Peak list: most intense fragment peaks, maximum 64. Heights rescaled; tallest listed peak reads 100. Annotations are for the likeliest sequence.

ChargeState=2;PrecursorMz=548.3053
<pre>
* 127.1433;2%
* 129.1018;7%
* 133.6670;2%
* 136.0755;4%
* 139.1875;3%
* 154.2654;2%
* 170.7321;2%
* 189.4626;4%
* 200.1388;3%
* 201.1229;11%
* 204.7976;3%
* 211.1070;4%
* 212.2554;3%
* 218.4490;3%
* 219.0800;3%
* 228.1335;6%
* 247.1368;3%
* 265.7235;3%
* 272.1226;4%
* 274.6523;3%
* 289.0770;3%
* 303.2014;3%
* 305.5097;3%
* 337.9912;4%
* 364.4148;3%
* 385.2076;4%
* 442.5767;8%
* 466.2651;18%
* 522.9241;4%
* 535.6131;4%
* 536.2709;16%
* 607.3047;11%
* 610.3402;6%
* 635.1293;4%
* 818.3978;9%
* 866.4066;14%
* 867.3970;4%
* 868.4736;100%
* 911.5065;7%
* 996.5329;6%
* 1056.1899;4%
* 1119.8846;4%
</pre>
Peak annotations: 303.2014 [y3] | 466.2651 [y4] | 868.4736 [y8] | 996.5329 [y9] | 228.1335 [b2] | 129.1018 [y1-H2O] | 211.1070 [b2-NH3] | 200.1388 [a2] | 136.0755 [Imm-Y]
Best candidate: VQSTTIYVGK, 90%
Formula: C49H82N12O16 | Error: -1.0 ppm | Intensity explained: 48% | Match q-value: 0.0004 | Order not fixed by the main ion series: S3-I6, V8-K10

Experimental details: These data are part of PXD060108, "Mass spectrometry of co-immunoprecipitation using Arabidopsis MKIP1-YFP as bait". Source species: Arabidopsis thaliana. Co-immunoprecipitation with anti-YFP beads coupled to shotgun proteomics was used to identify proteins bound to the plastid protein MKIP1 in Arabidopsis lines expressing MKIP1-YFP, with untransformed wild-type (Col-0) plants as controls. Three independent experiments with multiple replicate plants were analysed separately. Soluble leaf proteins immunoprecipitated with anti-YFP µMACS beads; TCA precipitation, microwave trypsin digestion, optional Phoenix cleanup; nanoAcquity C18 90-min gradient, Q Exactive DDA top12 HCD; MaxQuant. Sample details: strain: Col-0; extract: anti-YFP co-immunoprecipitate. The digesting enzyme was trypsin. Spectrometer: Q Exactive. Charge deconvolution was applied to those fragments whose charge was readable.